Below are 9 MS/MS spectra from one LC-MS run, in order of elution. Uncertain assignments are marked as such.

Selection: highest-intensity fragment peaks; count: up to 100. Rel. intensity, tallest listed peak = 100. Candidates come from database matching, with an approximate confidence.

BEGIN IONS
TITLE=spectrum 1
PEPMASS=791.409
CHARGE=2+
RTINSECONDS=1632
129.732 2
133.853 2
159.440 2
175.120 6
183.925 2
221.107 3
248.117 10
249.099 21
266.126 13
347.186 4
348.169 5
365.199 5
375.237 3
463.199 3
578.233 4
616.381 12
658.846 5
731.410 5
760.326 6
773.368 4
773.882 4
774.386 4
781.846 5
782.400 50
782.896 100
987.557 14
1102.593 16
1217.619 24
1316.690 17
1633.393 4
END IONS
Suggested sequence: QHVN(deam)DQKDQLSLR [near certain, 99%]
Species: Homo sapiens
Annotation: {"y1": 175.120, "b2-H2O": 248.117, "b2-NH3": 249.099, "b2": 266.126, "b3-H2O": 347.186, "b3-NH3": 348.169, "b3": 365.199, "y3": 375.237, "b4-NH3": 463.199, "y5": 616.381, "y11^2+": 658.846, "y6": 731.410, "precursor-H2O^2+": 782.400, "precursor-NH3^2+": 782.896, "y8": 987.557, "y9": 1102.593, "y10": 1217.619, "y11": 1316.690}

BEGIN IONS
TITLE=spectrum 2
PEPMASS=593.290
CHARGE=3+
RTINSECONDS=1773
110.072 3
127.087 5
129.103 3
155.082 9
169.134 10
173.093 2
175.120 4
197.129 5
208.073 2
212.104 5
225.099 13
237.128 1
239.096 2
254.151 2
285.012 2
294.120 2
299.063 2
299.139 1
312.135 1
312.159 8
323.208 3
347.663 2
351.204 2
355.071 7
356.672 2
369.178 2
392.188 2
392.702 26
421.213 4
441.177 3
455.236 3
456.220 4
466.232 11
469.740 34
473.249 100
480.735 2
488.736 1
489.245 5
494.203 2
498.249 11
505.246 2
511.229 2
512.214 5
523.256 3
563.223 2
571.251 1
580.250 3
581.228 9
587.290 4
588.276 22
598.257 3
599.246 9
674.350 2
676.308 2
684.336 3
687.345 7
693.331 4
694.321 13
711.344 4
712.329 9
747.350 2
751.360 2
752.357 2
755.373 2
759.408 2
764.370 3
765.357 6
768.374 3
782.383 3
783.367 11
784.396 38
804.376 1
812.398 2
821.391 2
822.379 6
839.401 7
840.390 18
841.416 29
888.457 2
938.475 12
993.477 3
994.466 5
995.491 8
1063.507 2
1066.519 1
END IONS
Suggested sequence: SHSQ(deam)ASLAGPGPVDPSNR [near certain, 99%]
Species: Homo sapiens
Annotation: {"H immonium": 110.072, "int(GP-CO)": 127.087, "int(GP)": 155.082, "int(PV-CO)": 169.134, "y1": 175.120, "int(PV)": 197.129, "int(GPG)": 212.104, "b2": 225.099, "y4^2+": 237.128, "int(GPV)": 254.151, "b3-H2O": 294.120, "int(PSN)": 299.139, "b3": 312.135, "int(PVD)": 312.159, "b7-H2O^2+": 347.663, "int(PGPV)": 351.204, "b7^2+": 356.672, "int(GPVD)": 369.178, "b8^2+": 392.188, "y7^2+": 392.702, "y8^2+": 421.213, "b4": 441.177, "y4-H2O": 455.236, "y4-NH3": 456.220, "int(PGPVD)": 466.232, "y9^2+": 469.740, "y4": 473.249, "b11-H2O^2+": 488.736, "y10-H2O^2+": 489.245, "b5-H2O": 494.203, "y10^2+": 498.249, "b5": 512.214, "y5-NH3": 571.251, "b6-H2O": 581.228, "precursor-H2O^3+": 587.290, "y5": 588.276, "b6": 599.246, "a7": 684.336, "y6": 687.345, "b15-NH3^2+": 693.331, "b7-H2O": 694.321, "b7": 712.329, "a8": 755.373, "b8-H2O": 765.357, "y16-H2O^2+": 768.374, "b8": 783.367, "y7": 784.396, "a9": 812.398, "b9-H2O": 822.379, "b9": 840.390, "y8": 841.416, "y9": 938.475, "b11": 994.466, "y10": 995.491, "y11": 1066.519}

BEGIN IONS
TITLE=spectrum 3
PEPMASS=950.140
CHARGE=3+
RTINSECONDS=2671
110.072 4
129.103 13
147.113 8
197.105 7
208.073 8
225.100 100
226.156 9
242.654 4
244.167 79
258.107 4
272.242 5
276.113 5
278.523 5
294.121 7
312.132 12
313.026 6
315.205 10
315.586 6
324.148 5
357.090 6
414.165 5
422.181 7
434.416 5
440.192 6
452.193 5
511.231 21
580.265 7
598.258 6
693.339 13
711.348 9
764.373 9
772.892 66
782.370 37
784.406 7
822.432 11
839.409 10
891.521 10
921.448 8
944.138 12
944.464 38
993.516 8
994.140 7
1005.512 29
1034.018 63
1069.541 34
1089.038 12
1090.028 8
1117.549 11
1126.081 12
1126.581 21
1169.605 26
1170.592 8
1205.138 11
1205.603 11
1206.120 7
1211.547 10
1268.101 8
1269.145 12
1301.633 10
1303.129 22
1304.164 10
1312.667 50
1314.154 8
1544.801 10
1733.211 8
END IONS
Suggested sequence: SHSQASLAGPGPVDPSN(deam)RSNSMLELAPK [toss-up, 50%]; alternatively SHSQASLAGPGPVDPSNRSN(deam)SMLELAPK [toss-up, 40%]
The peaks do not settle the modification site.
Species: Homo sapiens
Annotation, taking the likeliest candidate: {"H immonium": 110.072, "y1-H2O": 129.103, "y1": 147.113, "a2": 197.105, "b2": 225.100, "y2-H2O": 226.156, "y2": 244.167, "b3-H2O": 294.121, "b3": 312.132, "y3": 315.205, "b4-H2O": 422.181, "b4": 440.192, "b5": 511.231, "b6": 598.258, "b7-H2O": 693.339, "b7": 711.348, "b8-H2O": 764.373, "y14^2+": 772.892, "b9": 839.409, "precursor-H2O^3+": 944.138, "precursor-NH3^3+": 944.464, "y19^2+": 1005.512, "y20^2+": 1034.018, "y21^2+": 1069.541, "y22^2+": 1126.081, "y22^2+ 13C": 1126.581, "y23^2+": 1169.605, "y25^2+": 1269.145, "b26^2+": 1303.129, "y26-NH3^2+": 1304.164, "y26^2+": 1312.667, "y14": 1544.801}

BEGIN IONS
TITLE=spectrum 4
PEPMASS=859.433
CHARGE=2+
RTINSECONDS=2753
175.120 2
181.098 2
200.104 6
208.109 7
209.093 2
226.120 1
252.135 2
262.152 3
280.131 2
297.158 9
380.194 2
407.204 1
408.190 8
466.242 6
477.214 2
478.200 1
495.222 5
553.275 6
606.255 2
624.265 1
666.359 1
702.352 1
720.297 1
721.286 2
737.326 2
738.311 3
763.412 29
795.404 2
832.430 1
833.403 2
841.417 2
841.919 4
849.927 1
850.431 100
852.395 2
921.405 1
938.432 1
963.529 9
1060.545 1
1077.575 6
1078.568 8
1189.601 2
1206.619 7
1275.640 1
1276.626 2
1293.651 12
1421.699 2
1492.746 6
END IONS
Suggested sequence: QPAQSQ(deam)NLSPLSGFSR [very likely, 95%]
Species: Homo sapiens
Annotation: {"y1": 175.120, "int(AQ)": 200.104, "b2-H2O": 208.109, "b2-NH3": 209.093, "b2": 226.120, "y2": 262.152, "b3-NH3": 280.131, "b3": 297.158, "b4-H2O": 407.204, "b4-NH3": 408.190, "y4": 466.242, "b5-NH3": 495.222, "y5": 553.275, "b6-NH3": 624.265, "y6": 666.359, "y13-H2O^2+": 702.352, "b7-H2O": 737.326, "b7-NH3": 738.311, "y7": 763.412, "y15^2+": 795.404, "y8-H2O": 832.430, "b9-NH3": 938.432, "y9": 963.529, "y10-NH3": 1060.545, "y10": 1077.575, "y11": 1206.619, "y12-H2O": 1275.640, "y12-NH3": 1276.626, "y12": 1293.651, "y13": 1421.699, "y14": 1492.746}

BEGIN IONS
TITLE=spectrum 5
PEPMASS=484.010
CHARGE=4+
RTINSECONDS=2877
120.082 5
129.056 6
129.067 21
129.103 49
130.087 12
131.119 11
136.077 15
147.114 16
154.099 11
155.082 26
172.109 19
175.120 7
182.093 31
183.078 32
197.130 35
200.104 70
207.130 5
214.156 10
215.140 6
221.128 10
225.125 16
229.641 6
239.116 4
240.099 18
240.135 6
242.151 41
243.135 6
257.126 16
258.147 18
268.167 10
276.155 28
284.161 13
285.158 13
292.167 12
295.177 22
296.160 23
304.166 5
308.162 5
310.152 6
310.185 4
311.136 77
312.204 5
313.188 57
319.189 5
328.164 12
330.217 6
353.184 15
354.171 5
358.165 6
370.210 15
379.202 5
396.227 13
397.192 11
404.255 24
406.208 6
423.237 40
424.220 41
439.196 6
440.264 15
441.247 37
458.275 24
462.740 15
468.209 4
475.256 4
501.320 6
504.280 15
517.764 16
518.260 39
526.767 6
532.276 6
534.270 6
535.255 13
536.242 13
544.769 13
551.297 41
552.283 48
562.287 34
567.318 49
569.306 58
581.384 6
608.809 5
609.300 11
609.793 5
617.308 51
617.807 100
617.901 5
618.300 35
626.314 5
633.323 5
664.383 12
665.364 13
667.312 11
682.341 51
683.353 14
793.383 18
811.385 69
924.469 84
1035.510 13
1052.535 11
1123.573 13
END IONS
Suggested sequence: QALQQLQAQLEDYKEK [near certain, 99%]
Species: Homo sapiens
Annotation: {"y1-H2O": 129.103, "y1-NH3": 130.087, "Y immonium": 136.077, "y1": 147.114, "a2": 172.109, "b2-H2O": 182.093, "b2-NH3": 183.078, "b2": 200.104, "int(LQ-CO)": 214.156, "int(LE-CO)": 215.140, "int(LE-H2O)": 225.125, "int(LQ)": 242.151, "int(LE)": 243.135, "int(QQ)": 257.126, "y2-H2O": 258.147, "y2": 276.155, "y4^2+": 284.161, "int(YK)": 292.167, "b3-H2O": 295.177, "b3-NH3": 296.160, "b3": 313.188, "int(QAQ)": 328.164, "int(LED)": 358.165, "int(LQQ)": 370.210, "y6-H2O^2+": 397.192, "y3": 404.255, "b4-H2O": 423.237, "b4-NH3": 424.220, "b4": 441.247, "y7^2+": 462.740, "y8-H2O^2+": 517.764, "y8-NH3^2+": 518.260, "y8^2+": 526.767, "b5-H2O": 551.297, "b5-NH3": 552.283, "y9^2+": 562.287, "y4": 567.318, "b5": 569.306, "y10-H2O^2+": 617.308, "y10-NH3^2+": 617.807, "y10^2+": 626.314, "b6-H2O": 664.383, "b6-NH3": 665.364, "y5": 682.341, "y6-H2O": 793.383, "y6": 811.385, "y7": 924.469, "y8-NH3": 1035.510, "y8": 1052.535, "y9": 1123.573}

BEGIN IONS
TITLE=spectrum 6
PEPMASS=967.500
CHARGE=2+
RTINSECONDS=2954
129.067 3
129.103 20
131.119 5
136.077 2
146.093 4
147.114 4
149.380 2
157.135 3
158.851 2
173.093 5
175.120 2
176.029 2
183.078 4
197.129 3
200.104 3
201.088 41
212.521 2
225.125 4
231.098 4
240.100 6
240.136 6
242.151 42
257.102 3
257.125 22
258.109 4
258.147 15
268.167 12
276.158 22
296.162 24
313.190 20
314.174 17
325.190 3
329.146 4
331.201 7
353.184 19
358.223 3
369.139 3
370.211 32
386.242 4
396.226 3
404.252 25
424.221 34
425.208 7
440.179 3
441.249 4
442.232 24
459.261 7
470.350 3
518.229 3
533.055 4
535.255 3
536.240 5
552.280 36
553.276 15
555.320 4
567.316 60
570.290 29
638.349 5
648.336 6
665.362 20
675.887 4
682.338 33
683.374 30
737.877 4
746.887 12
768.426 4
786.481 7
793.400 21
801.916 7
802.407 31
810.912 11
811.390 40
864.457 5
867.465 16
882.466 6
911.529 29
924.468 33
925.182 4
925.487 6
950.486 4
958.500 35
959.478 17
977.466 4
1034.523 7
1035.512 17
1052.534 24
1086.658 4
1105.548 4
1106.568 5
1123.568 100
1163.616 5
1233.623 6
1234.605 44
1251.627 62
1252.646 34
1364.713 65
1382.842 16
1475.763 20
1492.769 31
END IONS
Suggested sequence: Q(deam)ALQQLQAQLEDYKEK [near certain, 99%]
Species: Homo sapiens
Annotation: {"y1-H2O": 129.103, "Y immonium": 136.077, "y1": 147.114, "a2": 173.093, "b2-H2O": 183.078, "int(QA)": 200.104, "b2": 201.088, "int(LQ)": 242.151, "int(QQ)": 257.125, "y2-H2O": 258.147, "y2": 276.158, "b3-H2O": 296.162, "int(ALQ)": 313.190, "b3": 314.174, "int(LQQ)": 370.211, "y3-H2O": 386.242, "y3": 404.252, "b4-H2O": 424.221, "b4-NH3": 425.208, "int(ALQQ)": 441.249, "b4": 442.232, "int(EDYK)": 536.240, "b5-H2O": 552.280, "y9-H2O^2+": 553.276, "y4": 567.316, "b5": 570.290, "b6-H2O": 665.362, "y5": 682.338, "b6": 683.374, "y12-H2O^2+": 737.877, "y12^2+": 746.887, "y13-H2O^2+": 801.916, "y13-NH3^2+": 802.407, "y13^2+": 810.912, "y6": 811.390, "b8-H2O": 864.457, "y14^2+": 867.465, "b8": 882.466, "y7": 924.468, "precursor-H2O^2+": 958.500, "y8-H2O": 1034.523, "y8-NH3": 1035.512, "y8": 1052.534, "y9-H2O": 1105.548, "y9": 1123.568, "y10-H2O": 1233.623, "y10-NH3": 1234.605, "y10": 1251.627, "b11": 1252.646, "y11": 1364.713, "y12-NH3": 1475.763, "y12": 1492.769}

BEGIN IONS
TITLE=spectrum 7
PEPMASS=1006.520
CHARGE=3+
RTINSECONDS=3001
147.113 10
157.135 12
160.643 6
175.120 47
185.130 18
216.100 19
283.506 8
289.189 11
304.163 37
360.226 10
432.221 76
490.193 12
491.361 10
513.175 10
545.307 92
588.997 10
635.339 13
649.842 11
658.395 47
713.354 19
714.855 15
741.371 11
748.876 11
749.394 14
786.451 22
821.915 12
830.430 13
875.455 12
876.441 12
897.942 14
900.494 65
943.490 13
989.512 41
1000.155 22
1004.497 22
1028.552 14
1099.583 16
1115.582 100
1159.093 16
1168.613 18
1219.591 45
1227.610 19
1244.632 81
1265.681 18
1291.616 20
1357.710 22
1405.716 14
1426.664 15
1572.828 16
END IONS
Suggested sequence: LASSEGFQK(ac)PSASLSQLESQNQLLQER [likely, 65%]; alternatively (ac)-LASSEGFQKPSASLSQLESQNQLLQER [long shot, 30%]
The peaks do not settle the modification site.
Species: Homo sapiens
Annotation, taking the likeliest candidate: {"a2": 157.135, "y1": 175.120, "b2": 185.130, "int(SQ)": 216.100, "y2": 304.163, "y3": 432.221, "y4": 545.307, "y5": 658.395, "b14-NH3^2+": 714.855, "y6": 786.451, "b16-H2O^2+": 821.915, "y7": 900.494, "y8": 1028.552, "y19^2+": 1099.583, "y9": 1115.582, "b12-H2O": 1227.610, "y10": 1244.632, "y11": 1357.710}

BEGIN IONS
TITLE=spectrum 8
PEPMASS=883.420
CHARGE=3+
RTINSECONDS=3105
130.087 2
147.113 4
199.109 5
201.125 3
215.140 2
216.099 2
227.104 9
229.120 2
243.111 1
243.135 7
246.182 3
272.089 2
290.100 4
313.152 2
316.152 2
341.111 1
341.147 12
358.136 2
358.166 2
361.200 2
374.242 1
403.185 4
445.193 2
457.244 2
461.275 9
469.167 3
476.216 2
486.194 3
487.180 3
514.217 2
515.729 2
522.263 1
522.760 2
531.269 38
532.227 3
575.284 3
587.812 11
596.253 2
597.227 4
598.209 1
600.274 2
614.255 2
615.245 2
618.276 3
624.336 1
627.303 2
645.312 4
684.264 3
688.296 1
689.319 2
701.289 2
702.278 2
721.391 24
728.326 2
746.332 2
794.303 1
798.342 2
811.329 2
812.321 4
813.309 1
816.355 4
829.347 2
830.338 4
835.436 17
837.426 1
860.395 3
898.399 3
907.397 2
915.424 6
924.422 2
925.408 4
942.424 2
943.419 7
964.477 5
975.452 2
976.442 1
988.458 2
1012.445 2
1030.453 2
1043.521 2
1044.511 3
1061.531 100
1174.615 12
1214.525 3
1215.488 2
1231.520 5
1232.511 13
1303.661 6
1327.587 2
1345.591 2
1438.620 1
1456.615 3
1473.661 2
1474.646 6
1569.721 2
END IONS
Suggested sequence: GANDQ(deam)GASGALSSDLELPENPYSQVK [very likely, 95%]
Species: Homo sapiens
Annotation: {"y1-NH3": 130.087, "y1": 147.113, "int(PE-CO)": 199.109, "int(LS)": 201.125, "int(LE-CO)": 215.140, "int(SQ)": 216.099, "int(PE)": 227.104, "int(DL)": 229.120, "b3": 243.111, "int(LE)": 243.135, "y2": 246.182, "int(SSD-H2O)": 272.089, "int(SSD)": 290.100, "int(SDL)": 316.152, "b4-NH3": 341.111, "int(PEN)": 341.147, "b4": 358.136, "y6^2+": 361.200, "y3": 374.242, "int(LSSD)": 403.185, "int(SDLE)": 445.193, "y4": 461.275, "b5-H2O": 469.167, "int(PYSQ)": 476.216, "b5": 487.180, "y9-H2O^2+": 522.263, "y9-NH3^2+": 522.760, "y9^2+": 531.269, "int(PYSQV)": 575.284, "y10^2+": 587.812, "b7-H2O": 597.227, "b7-NH3": 598.209, "b7": 615.245, "y5": 624.336, "b8-H2O": 684.264, "int(PENPYS)": 688.296, "b8": 702.278, "y6": 721.391, "b10-H2O": 812.321, "b10-NH3": 813.309, "b10": 830.338, "y7": 835.436, "a11": 915.424, "b11-H2O": 925.408, "b11": 943.419, "y8": 964.477, "b12-H2O": 1012.445, "b12": 1030.453, "y9-H2O": 1043.521, "y9-NH3": 1044.511, "y9": 1061.531, "y10": 1174.615, "b14-NH3": 1215.488, "b14": 1232.511, "y11": 1303.661, "b15-H2O": 1327.587, "b15": 1345.591, "b16-H2O": 1456.615, "b16": 1474.646, "b17-H2O": 1569.721}

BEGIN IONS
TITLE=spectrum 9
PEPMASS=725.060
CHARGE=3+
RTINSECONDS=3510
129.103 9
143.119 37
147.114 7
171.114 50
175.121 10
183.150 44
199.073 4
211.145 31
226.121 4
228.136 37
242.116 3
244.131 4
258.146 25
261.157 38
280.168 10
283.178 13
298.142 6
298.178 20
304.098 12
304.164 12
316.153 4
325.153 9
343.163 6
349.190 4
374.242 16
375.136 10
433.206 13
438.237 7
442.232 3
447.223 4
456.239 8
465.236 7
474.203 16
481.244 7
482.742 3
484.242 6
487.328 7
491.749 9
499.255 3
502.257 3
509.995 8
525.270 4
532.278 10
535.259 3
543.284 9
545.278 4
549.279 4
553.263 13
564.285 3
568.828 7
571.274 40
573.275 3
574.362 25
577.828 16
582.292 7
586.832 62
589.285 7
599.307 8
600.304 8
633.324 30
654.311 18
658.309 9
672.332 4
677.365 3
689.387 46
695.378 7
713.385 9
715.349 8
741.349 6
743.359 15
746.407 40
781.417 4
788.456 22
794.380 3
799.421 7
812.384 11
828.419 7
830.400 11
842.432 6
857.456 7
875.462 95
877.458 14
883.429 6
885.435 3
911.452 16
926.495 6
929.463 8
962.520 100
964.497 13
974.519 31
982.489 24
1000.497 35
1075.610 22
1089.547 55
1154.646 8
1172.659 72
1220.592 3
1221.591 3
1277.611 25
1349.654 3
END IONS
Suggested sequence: VASPGSTIDTAPLSSVDSLINK with an M+1 precursor [very likely, 90%]
Annotation: {"y1-H2O": 129.103, "a2": 143.119, "y1": 147.114, "b2": 171.114, "int(PL-CO)": 183.150, "int(PL)": 211.145, "int(IN)": 228.136, "int(SPG)": 242.116, "y2-NH3": 244.131, "b3": 258.146, "y2": 261.157, "int(PLS-H2O)": 280.168, "int(DSL-H2O)": 298.142, "int(PLS)": 298.178, "int(DSL)": 316.153, "int(PGST)": 343.163, "y3": 374.242, "b6-H2O": 481.244, "y4": 487.328, "b6": 499.255, "int(PGSTID)": 571.274, "y5": 574.362, "y11-H2O^2+": 577.828, "b7-H2O": 582.292, "y11^2+": 586.832, "int(PLSSVD)": 599.307, "b7": 600.304, "y6": 689.387, "b8-H2O": 695.378, "b8": 713.385, "y7": 788.456, "b9": 828.419, "b10-H2O": 911.452, "b10": 929.463, "y9": 962.520, "b11-H2O": 982.489, "b11": 1000.497, "y10": 1075.610, "y11-H2O": 1154.646, "y11": 1172.659}

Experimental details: The sample was taken from Homo sapiens. The proteins had been digested by trypsin. Fragment ions were generated by HCD.